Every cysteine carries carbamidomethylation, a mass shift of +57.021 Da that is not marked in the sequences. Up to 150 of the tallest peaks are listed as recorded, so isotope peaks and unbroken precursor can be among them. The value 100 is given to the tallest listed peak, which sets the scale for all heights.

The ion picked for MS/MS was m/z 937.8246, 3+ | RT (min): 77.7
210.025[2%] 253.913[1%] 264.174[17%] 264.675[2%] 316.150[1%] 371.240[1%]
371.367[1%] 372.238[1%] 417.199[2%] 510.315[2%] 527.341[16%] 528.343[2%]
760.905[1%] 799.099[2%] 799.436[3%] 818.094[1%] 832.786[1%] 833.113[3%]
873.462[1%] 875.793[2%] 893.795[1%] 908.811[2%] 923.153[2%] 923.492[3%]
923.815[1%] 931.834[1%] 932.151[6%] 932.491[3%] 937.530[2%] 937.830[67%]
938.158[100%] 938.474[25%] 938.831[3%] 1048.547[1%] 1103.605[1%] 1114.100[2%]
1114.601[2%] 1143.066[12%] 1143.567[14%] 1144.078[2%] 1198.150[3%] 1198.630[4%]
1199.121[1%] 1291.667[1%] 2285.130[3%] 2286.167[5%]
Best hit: no peptide assigned

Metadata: Species listed for the study: Leishmania tarentolae and Trypanosoma cruzi cruzi. Cryo-EM study of mitoribosomes purified from the kinetoplastid parasites Leishmania tarentolae and Trypanosoma cruzi. Proteomics of the purified mitoribosome samples identifies their protein composition. The two species are analysed separately, without a treatment comparison. Proteins were cut into peptides with trypsin. Recorded on Q Exactive.